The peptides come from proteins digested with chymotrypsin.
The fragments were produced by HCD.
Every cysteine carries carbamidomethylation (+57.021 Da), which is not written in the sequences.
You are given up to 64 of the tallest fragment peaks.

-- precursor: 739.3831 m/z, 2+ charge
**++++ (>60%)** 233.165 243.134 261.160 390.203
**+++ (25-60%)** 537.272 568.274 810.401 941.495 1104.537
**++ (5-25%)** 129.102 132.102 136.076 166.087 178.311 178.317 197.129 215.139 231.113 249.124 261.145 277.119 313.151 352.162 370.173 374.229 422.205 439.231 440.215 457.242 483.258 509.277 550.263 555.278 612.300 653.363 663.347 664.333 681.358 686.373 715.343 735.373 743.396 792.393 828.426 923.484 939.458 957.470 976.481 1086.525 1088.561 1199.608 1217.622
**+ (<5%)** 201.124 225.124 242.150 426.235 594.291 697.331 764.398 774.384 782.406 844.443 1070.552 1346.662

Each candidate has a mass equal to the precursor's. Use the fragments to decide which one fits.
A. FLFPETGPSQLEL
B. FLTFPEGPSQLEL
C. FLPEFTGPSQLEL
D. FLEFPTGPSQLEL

Result: D, FLEFPTGPSQLEL.

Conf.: almost certain
Fragment ions: 132.102: y(1), 233.165: a(2), 242.150: QL internal, 243.134: y(2)-H2O, 249.124: EF-CO internal, 261.145: y(2), 261.160: b(2), 277.119: EF internal, 313.151: PSQ internal, 370.173: GPSQ internal, 374.229: y(3), 390.203: b(3), 426.235: PSQL internal, 440.215: PTGPS internal, 509.277: a(4), 537.272: b(4), 555.278: PSQLE internal, 568.274: PTGPSQ internal, 686.373: y(6), 735.373: b(6), 743.396: y(7), 764.398: a(7), 774.384: b(7)-H2O, 792.393: b(7), 844.443: y(8), 923.484: y(9)-H2O, 941.495: y(9), 976.481: b(9), 1070.552: y(10)-H2O, 1086.525: b(10)-H2O, 1088.561: y(10), 1104.537: b(10), 1199.608: b(11)-H2O, 1217.622: b(11), 1346.662: b(12)